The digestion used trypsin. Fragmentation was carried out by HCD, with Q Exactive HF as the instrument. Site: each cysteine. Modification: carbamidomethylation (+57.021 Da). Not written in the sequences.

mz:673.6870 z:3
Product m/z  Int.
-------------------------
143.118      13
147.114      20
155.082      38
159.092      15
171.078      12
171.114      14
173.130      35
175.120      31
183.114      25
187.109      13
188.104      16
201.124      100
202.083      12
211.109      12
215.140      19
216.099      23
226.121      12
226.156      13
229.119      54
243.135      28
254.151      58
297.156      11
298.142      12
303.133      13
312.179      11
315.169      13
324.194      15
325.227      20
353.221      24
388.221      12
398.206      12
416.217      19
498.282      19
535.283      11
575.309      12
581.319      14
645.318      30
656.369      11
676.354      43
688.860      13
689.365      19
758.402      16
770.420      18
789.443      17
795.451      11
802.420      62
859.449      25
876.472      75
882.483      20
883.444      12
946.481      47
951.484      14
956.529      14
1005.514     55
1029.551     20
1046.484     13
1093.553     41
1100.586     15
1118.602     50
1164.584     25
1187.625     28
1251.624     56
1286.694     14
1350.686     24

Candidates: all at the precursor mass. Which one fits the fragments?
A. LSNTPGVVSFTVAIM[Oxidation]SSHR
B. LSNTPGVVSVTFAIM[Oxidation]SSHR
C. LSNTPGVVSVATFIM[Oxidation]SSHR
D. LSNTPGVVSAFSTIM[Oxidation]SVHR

Answer: D, LSNTPGVVSAFSTIM[Oxidation]SVHR.

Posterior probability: 99%
Marked peaks: a2 (173.130) | y1 (175.120) | b2-H2O (183.114) | b2 (201.124) | int PGV (254.151) | b3-H2O (297.156) | b3-NH3 (298.142) | int SNT (303.133) | y2 (312.179) | b3 (315.169) | int PGVV (353.221) | a4 (388.221) | b4-H2O (398.206) | b4 (416.217) | y4 (498.282) | y5-CH4SO (581.319) | y5 (645.318) | y6 (758.402) | y15-CH4SO++ (770.420) | y7-CH4SO (795.451) | y15++ (802.420) | y7 (859.449) | y8-CH4SO (882.483) | y8 (946.481) | y9-CH4SO (1029.551) | y9 (1093.553) | y10-CH4SO (1100.586) | y10 (1164.584) | y11-CH4SO (1187.625) | y11 (1251.624) | y12-CH4SO (1286.694) | y12 (1350.686)
Probable second peptide in the scan: EVLESLTEEAVK (2+, m/z 673.86): y1 (147.114) | b2 (229.119) | y5 (575.309) | y6 (676.354) | y7 (789.443) | y8 (876.472) | y9 (1005.514) | y10 (1118.602)